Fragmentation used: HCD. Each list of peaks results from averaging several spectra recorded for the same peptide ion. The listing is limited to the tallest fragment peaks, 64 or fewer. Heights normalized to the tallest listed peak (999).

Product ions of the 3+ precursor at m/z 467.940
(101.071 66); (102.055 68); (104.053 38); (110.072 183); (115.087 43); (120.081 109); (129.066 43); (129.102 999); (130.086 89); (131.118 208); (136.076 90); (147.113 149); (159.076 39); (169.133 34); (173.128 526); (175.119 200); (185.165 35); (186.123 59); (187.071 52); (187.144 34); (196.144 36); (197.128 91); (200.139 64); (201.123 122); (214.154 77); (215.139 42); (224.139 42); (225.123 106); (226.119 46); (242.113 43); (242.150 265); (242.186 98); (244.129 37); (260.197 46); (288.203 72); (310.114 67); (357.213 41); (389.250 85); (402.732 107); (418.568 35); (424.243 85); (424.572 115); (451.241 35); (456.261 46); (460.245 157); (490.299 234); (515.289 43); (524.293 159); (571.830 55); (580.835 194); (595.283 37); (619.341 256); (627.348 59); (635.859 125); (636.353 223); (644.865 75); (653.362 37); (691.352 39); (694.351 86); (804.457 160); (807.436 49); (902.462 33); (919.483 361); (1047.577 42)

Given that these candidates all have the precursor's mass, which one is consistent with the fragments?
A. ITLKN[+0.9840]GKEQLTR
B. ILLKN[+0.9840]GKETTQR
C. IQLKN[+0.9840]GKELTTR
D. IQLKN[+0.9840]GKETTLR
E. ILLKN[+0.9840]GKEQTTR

D

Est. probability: 0.99
Annotation:
| m/z | ion |
|---|---|
| 175.12 | y1 |
| 288.20 | y2 |
| 389.25 | y3 |
| 490.30 | y4 |
| 619.34 | y5 |
| 804.46 | y7 |
| 402.73 | y7 2+ |
| 919.48 | y8 |
| 460.25 | y8 2+ |
| 1047.58 | y9 |
| 524.29 | y9 2+ |
| 580.84 | y10 2+ |
| 644.87 | y11 2+ |
| 242.15 | b2 |
| 186.12 | y3-H2O 2+ |
| 902.46 | y8-NH3 |
| 451.24 | y8-H2O 2+ |
| 515.29 | y9-H2O 2+ |
| 571.83 | y10-H2O 2+ |
| 635.86 | y11-H2O 2+ |
| 636.35 | y11-NH3 2+ |
| 224.14 | b2-H2O |
| 225.12 | b2-NH3 |
| 214.15 | a2 |
| 187.14 | int TL-CO |
| 197.13 | int TL-H2O |
| 215.14 | int TL |
| 242.19 | int LK |
| 244.13 | int KN[+0.9840] |
| 357.21 | int LKN[+0.9840] |
| 101.07 | Imm-Q |
| 102.06 | Imm-E |